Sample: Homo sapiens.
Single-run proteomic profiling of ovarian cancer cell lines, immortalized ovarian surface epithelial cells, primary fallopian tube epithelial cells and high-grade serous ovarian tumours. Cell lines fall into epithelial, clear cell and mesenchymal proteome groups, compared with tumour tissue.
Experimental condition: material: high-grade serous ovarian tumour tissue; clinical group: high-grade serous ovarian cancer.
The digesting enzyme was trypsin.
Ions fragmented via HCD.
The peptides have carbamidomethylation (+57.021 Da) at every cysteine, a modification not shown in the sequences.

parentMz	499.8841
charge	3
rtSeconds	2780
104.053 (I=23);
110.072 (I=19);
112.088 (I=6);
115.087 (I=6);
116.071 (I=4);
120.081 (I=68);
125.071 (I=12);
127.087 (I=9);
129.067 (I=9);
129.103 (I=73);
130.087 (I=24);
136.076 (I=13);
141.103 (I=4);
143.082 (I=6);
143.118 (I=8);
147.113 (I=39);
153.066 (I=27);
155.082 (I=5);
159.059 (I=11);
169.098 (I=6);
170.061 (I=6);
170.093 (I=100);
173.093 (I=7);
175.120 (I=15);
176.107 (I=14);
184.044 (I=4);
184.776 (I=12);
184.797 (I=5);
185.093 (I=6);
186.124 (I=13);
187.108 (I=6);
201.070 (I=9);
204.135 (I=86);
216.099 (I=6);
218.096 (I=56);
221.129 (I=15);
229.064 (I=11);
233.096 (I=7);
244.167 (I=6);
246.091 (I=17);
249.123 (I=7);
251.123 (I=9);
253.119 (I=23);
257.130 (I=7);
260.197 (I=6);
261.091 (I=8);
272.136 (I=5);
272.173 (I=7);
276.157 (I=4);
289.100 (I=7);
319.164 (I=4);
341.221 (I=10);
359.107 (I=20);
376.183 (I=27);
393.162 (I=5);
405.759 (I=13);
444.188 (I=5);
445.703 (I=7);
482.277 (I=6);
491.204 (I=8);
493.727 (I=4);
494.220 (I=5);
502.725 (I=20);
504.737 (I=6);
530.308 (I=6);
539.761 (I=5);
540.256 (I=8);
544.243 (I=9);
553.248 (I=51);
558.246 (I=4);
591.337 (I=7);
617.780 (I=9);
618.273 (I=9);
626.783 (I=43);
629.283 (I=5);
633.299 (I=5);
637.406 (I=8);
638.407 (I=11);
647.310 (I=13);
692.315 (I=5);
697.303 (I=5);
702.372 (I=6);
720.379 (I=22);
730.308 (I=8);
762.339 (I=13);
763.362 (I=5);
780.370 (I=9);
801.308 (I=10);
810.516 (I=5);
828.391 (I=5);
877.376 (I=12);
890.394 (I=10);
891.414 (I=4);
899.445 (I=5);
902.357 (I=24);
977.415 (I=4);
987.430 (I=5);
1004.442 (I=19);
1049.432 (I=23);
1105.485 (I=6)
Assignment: NMFTNQDRN[Deamidated]GDGK
Conf.: secure, 99%
Modifications: deamidation on N9 | Precursor mass error: -0.6 ppm | Explained intensity: 50%
Peak annotations:
- y1 +K, 147.113
- y2 +G, 204.135
- y3 +D, 319.164
- y4 +G, 376.183
- y6 +RN[Deamidated], 647.310
- y7 +D, 762.339
- y8 +Q, 890.394
- y8^2, 445.703
- y9 +N, 1004.442
- y9^2, 502.725
- y10 +T, 1105.485
- y10^2, 553.248
- y11^2 +F, 626.783
- b2 +NM, 246.091
- b3 +F, 393.162
- y1-18, 129.103
- y1-17, 130.087
- y2-18, 186.124
- y2-17, 187.108
- y10-18^2, 544.243
- y11-18^2, 617.780
- y11-17^2, 618.273
- b2-17, 229.064
- a2, 218.096
- TN internal, 216.099
- FT-28 internal, 221.129
- FT internal, 249.123
- DR internal, 272.136
- M immonium, 104.053
- R-17 immonium, 112.088
- F immonium, 120.081